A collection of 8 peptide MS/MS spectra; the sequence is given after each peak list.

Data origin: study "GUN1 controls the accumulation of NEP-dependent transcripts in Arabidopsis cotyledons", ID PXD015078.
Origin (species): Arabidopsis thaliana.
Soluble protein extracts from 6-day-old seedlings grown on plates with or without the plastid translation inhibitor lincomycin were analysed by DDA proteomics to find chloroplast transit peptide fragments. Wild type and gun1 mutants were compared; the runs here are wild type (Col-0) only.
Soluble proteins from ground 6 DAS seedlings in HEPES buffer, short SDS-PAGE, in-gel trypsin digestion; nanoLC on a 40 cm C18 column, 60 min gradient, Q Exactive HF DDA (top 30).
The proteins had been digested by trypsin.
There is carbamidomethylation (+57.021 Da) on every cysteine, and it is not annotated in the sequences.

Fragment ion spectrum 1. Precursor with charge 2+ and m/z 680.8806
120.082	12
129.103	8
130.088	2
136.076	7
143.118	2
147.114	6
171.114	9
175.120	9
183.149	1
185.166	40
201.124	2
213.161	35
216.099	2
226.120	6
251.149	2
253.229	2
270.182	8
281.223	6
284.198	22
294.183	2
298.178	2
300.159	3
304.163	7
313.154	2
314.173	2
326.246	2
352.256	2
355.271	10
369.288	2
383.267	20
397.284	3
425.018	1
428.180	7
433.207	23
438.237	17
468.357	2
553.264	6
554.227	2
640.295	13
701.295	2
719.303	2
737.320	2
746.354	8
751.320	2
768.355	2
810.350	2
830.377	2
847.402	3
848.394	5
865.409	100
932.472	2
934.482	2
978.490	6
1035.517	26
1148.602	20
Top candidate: LVIGLPQSDGSFK, probability 0.99
Bonds covered: 10 of 12
Measured neutral mass: 1359.747 Da
Peak annotations:
120.082	12	Imm-F
129.103	8	y1-H2O
130.088	2	y1-NH3
136.076	7	?
143.118	2	int(IG-CO)
147.114	6	y1
171.114	9	int(IG)
175.120	9	?
183.149	1	?
185.166	40	a2
201.124	2	?
213.161	35	b2
216.099	2	int(QS)
226.120	6	int(PQ)
251.149	2	?
253.229	2	?
270.182	8	int(VIG)
281.223	6	?
284.198	22	int(IGL)
294.183	2	y2
298.178	2	?
300.159	3	?
304.163	7	?
313.154	2	int(PQS)
314.173	2	?
326.246	2	b3
352.256	2	?
355.271	10	a4
369.288	2	?
383.267	20	b4
397.284	3	?
425.018	1	?
428.180	7	int(PQSD)
433.207	23	y8++
438.237	17	y4
468.357	2	?
553.264	6	y5
554.227	2	?
640.295	13	y6
701.295	2	?
719.303	2	?
737.320	2	?
746.354	8	?
751.320	2	?
768.355	2	y7
810.350	2	?
830.377	2	?
847.402	3	y8-H2O
848.394	5	?
865.409	100	y8
932.472	2	?
934.482	2	?
978.490	6	y9
1035.517	26	y10
1148.602	20	y11

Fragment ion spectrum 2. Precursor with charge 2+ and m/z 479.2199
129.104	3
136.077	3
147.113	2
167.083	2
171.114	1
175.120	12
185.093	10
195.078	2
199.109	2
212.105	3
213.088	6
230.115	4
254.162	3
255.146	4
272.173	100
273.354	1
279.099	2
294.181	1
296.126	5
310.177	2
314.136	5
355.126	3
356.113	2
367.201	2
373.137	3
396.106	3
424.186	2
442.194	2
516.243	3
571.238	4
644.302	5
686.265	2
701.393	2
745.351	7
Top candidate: DPTQEDPR, probability 0.99
Bonds covered: 6 of 7
Measured neutral mass: 956.425 Da
Peak annotations:
129.104	3	?
136.077	3	?
147.113	2	?
167.083	2	?
171.114	1	int(PT-CO)
175.120	12	y1
185.093	10	a2
195.078	2	b2-H2O
199.109	2	int(PT)
212.105	3	int(TQ-H2O)
213.088	6	b2
230.115	4	int(TQ)
254.162	3	y2-H2O
255.146	4	y2-NH3
272.173	100	y2
273.354	1	?
279.099	2	?
294.181	1	?
296.126	5	b3-H2O
310.177	2	?
314.136	5	b3
355.126	3	int(QED-H2O)
356.113	2	?
367.201	2	?
373.137	3	int(QED)
396.106	3	?
424.186	2	b4-H2O
442.194	2	b4
516.243	3	y4
571.238	4	b5
644.302	5	y5
686.265	2	b6
701.393	2	?
745.351	7	y6

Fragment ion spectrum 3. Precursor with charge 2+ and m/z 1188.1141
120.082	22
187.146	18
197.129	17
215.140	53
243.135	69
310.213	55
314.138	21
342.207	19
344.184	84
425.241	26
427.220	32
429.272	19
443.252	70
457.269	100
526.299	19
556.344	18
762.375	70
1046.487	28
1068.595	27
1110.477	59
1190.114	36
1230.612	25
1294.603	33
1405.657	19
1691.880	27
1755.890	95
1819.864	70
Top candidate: ITLEVPTDLVALSNM[Oxidation]PIM[Oxidation]EEK, probability 0.90
Bonds covered: 6 of 20
Measured neutral mass: 2374.214 Da
Peak annotations:
120.082	22	?
187.146	18	a2
197.129	17	b2-H2O
215.140	53	b2
243.135	69	int(LE)
310.213	55	b3-H2O
314.138	21	int(PTD)
342.207	19	?
344.184	84	int(TLE)
425.241	26	?
427.220	32	int(EVPT)
429.272	19	a4
443.252	70	int(TLEV)
457.269	100	b4
526.299	19	?
556.344	18	b5
762.375	70	y6
1046.487	28	y9-CH4SO
1068.595	27	?
1110.477	59	y9
1190.114	36	?
1230.612	25	y11-CH4SO
1294.603	33	y11
1405.657	19	?
1691.880	27	?
1755.890	95	y16-CH4SO
1819.864	70	y16

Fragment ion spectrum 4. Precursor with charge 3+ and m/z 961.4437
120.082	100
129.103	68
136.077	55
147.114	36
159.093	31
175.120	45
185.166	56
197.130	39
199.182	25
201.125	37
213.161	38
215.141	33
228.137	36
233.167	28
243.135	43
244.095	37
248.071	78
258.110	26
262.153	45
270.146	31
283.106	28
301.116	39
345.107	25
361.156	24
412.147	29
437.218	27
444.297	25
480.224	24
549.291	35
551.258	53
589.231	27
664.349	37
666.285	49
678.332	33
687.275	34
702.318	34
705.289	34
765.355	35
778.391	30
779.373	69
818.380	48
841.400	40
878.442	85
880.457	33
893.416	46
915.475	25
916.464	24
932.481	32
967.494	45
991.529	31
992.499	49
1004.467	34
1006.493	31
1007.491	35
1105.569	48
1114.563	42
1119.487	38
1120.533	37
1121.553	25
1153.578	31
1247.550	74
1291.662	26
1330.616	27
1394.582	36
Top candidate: SCISEGAIIEDSLLM[Oxidation]GADYYETATEK, probability 0.90
Bonds covered: 12 of 25
Measured neutral mass: 2881.309 Da
Peak annotations:
120.082	100	?
129.103	68	y1-H2O
136.077	55	Imm-Y
147.114	36	y1
159.093	31	?
175.120	45	?
185.166	56	?
197.130	39	?
199.182	25	?
201.125	37	?
213.161	38	?
215.141	33	?
228.137	36	?
233.167	28	?
243.135	43	?
244.095	37	int(GAD)
248.071	78	b2
258.110	26	int(EGA)
262.153	45	?
270.146	31	?
283.106	28	?
301.116	39	?
345.107	25	?
361.156	24	b3
412.147	29	?
437.218	27	?
444.297	25	?
480.224	24	?
549.291	35	y5
551.258	53	?
589.231	27	?
664.349	37	?
666.285	49	?
678.332	33	y6
687.275	34	b7-H2O
702.318	34	?
705.289	34	b7
765.355	35	?
778.391	30	?
779.373	69	?
818.380	48	b8
841.400	40	y7
878.442	85	?
880.457	33	?
893.416	46	?
915.475	25	?
916.464	24	?
932.481	32	?
967.494	45	?
991.529	31	?
992.499	49	?
1004.467	34	y8
1006.493	31	?
1007.491	35	?
1105.569	48	?
1114.563	42	?
1119.487	38	y9
1120.533	37	?
1121.553	25	?
1153.578	31	?
1247.550	74	y11
1291.662	26	?
1330.616	27	?
1394.582	36	y12

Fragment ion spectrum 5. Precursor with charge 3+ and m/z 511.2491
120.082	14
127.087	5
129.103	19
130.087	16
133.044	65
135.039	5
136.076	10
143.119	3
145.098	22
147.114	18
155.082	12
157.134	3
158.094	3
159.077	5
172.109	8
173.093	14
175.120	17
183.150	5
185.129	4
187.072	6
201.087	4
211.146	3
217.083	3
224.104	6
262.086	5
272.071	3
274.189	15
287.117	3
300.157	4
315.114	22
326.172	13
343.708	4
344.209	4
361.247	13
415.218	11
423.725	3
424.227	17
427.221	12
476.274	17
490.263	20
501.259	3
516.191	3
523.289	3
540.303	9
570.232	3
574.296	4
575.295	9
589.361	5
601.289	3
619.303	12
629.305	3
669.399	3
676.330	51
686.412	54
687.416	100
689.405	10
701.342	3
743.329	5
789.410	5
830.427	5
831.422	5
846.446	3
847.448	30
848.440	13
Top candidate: IADAEENLGESEVR, probability 0.99
Bonds covered: 8 of 13
Measured neutral mass: 1530.725 Da
Peak annotations:
120.082	14	?
127.087	5	?
129.103	19	?
130.087	16	?
133.044	65	?
135.039	5	?
136.076	10	?
143.119	3	?
145.098	22	?
147.114	18	?
155.082	12	?
157.134	3	a2
158.094	3	y1-NH3
159.077	5	?
172.109	8	?
173.093	14	?
175.120	17	y1
183.150	5	?
185.129	4	b2
187.072	6	?
201.087	4	?
211.146	3	?
217.083	3	?
224.104	6	?
262.086	5	?
272.071	3	?
274.189	15	y2
287.117	3	?
300.157	4	b3
315.114	22	?
326.172	13	?
343.708	4	?
344.209	4	?
361.247	13	?
415.218	11	?
423.725	3	?
424.227	17	?
427.221	12	?
476.274	17	?
490.263	20	y4
501.259	3	?
516.191	3	?
523.289	3	?
540.303	9	?
570.232	3	?
574.296	4	?
575.295	9	?
589.361	5	?
601.289	3	y5-H2O
619.303	12	y5
629.305	3	?
669.399	3	?
676.330	51	y6
686.412	54	?
687.416	100	?
689.405	10	?
701.342	3	?
743.329	5	b7
789.410	5	y7
830.427	5	?
831.422	5	?
846.446	3	?
847.448	30	?
848.440	13	?

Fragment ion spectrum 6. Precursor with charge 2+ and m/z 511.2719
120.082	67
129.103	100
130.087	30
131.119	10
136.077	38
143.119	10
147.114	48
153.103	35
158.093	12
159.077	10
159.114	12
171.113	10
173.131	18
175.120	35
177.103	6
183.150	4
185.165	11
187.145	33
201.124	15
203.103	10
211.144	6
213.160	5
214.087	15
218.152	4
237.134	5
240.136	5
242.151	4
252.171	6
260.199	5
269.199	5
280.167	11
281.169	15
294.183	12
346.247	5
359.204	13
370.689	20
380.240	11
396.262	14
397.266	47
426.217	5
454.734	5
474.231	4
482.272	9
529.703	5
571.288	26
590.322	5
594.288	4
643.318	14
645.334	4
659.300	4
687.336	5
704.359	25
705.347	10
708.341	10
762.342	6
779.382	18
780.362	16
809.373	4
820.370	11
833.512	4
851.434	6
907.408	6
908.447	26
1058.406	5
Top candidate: LGFNEDKAK, probability 0.99
Bonds covered: 7 of 8
Measured neutral mass: 1020.529 Da
Peak annotations:
120.082	67	Imm-F
129.103	100	y1-H2O
130.087	30	y1-NH3
131.119	10	?
136.077	38	?
143.119	10	a2
147.114	48	y1
153.103	35	b2-H2O
158.093	12	?
159.077	10	?
159.114	12	?
171.113	10	b2
173.131	18	?
175.120	35	?
177.103	6	?
183.150	4	?
185.165	11	?
187.145	33	?
201.124	15	y2-NH3
203.103	10	?
211.144	6	?
213.160	5	?
214.087	15	?
218.152	4	y2
237.134	5	?
240.136	5	?
242.151	4	?
252.171	6	?
260.199	5	?
269.199	5	?
280.167	11	?
281.169	15	?
294.183	12	?
346.247	5	y3
359.204	13	?
370.689	20	?
380.240	11	?
396.262	14	?
397.266	47	?
426.217	5	y7++
454.734	5	y8++
474.231	4	?
482.272	9	?
529.703	5	?
571.288	26	?
590.322	5	y5
594.288	4	?
643.318	14	?
645.334	4	?
659.300	4	?
687.336	5	y6-NH3
704.359	25	y6
705.347	10	?
708.341	10	?
762.342	6	?
779.382	18	?
780.362	16	?
809.373	4	?
820.370	11	?
833.512	4	?
851.434	6	y7
907.408	6	?
908.447	26	y8
1058.406	5	?

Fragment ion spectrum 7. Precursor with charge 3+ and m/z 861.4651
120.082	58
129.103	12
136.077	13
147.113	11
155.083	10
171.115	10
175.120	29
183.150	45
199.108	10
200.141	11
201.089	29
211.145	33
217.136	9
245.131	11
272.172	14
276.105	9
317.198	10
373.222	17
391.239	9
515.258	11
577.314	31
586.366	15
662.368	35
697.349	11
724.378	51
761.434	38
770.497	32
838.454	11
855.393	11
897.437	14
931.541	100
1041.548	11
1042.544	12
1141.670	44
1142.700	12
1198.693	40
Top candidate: AEVGPETNVLVM[Oxidation]GAGPIGLVTMLAAR, probability 0.90
Bonds covered: 9 of 25
Measured neutral mass: 2581.373 Da
Peak annotations:
120.082	58	?
129.103	12	?
136.077	13	?
147.113	11	?
155.083	10	int(GP)
171.115	10	int(IG)
175.120	29	y1
183.150	45	int(PI-CO)
199.108	10	?
200.141	11	?
201.089	29	b2
211.145	33	int(PI)
217.136	9	int(ML-CO)
245.131	11	int(ML)
272.172	14	?
276.105	9	?
317.198	10	y3
373.222	17	?
391.239	9	?
515.258	11	?
577.314	31	?
586.366	15	?
662.368	35	y6
697.349	11	?
724.378	51	?
761.434	38	y7
770.497	32	?
838.454	11	?
855.393	11	?
897.437	14	b9
931.541	100	y9
1041.548	11	?
1042.544	12	?
1141.670	44	y11
1142.700	12	?
1198.693	40	y12

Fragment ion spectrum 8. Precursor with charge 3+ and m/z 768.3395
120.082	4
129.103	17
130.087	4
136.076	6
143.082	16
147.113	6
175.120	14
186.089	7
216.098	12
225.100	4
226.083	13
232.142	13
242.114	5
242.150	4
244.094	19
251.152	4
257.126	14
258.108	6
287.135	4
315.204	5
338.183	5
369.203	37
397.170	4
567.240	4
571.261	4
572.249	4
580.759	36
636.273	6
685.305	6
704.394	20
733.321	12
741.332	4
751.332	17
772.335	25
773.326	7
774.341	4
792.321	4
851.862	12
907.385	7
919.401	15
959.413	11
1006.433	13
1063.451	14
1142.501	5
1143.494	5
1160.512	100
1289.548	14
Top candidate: AANESQGDLQEPGSFSNSDHGR, probability 0.99
Bonds covered: 15 of 21
Measured neutral mass: 2301.997 Da
Peak annotations:
120.082	4	Imm-F
129.103	17	?
130.087	4	?
136.076	6	?
143.082	16	b2
147.113	6	?
175.120	14	y1
186.089	7	int(AN)
216.098	12	int(SQ)
225.100	4	?
226.083	13	int(NE-H2O)
232.142	13	y2
242.114	5	int(PGS)
242.150	4	int(LQ)
244.094	19	int(NE)
251.152	4	?
257.126	14	b3
258.108	6	int(QE)
287.135	4	?
315.204	5	?
338.183	5	?
369.203	37	y3
397.170	4	?
567.240	4	?
571.261	4	y5
572.249	4	y11-NH3++
580.759	36	y11++
636.273	6	y12-H2O++
685.305	6	y6
704.394	20	?
733.321	12	?
741.332	4	?
751.332	17	?
772.335	25	y7
773.326	7	?
774.341	4	?
792.321	4	?
851.862	12	y16++
907.385	7	y17-NH3++
919.401	15	y8
959.413	11	y18++
1006.433	13	y9
1063.451	14	y10
1142.501	5	y11-H2O
1143.494	5	b11
1160.512	100	y11
1289.548	14	y12